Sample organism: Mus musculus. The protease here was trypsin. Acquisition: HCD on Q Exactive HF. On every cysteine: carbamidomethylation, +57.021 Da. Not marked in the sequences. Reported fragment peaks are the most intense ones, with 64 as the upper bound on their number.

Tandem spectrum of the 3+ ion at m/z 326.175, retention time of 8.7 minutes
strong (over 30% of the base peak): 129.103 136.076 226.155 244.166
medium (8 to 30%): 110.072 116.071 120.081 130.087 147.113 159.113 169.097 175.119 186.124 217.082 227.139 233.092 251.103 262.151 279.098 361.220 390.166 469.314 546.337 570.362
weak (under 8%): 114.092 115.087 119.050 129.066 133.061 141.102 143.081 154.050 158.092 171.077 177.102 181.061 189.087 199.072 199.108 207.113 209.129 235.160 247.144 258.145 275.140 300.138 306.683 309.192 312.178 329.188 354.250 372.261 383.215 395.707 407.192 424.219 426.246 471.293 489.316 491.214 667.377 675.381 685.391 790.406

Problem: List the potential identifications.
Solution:
1) SVDEGKVSR 99%

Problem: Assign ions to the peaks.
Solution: 158.092 = y1-NH3 | 159.113 = a2 | 169.097 = b2-H2O | 175.119 = y1 | 262.151 = y2 | 300.138 = b6-NH3++ | 329.188 = y6-H2O++ | 361.220 = y3 | 395.707 = y7++ | 489.316 = y4 | 546.337 = y5 | 675.381 = y6 | 790.406 = y7

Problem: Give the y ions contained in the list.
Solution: y1, y2, y3, y4, y5, y6 and y7.

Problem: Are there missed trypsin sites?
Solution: 1; cleavage was missed after K6.

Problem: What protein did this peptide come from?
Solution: SEC23-interacting protein (Sec23ip, Q6NZC7), residues 482 to 490.

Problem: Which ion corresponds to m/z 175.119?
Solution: The peak at m/z 175.119 belongs to y1, i.e. the last residue (R), charge 1+.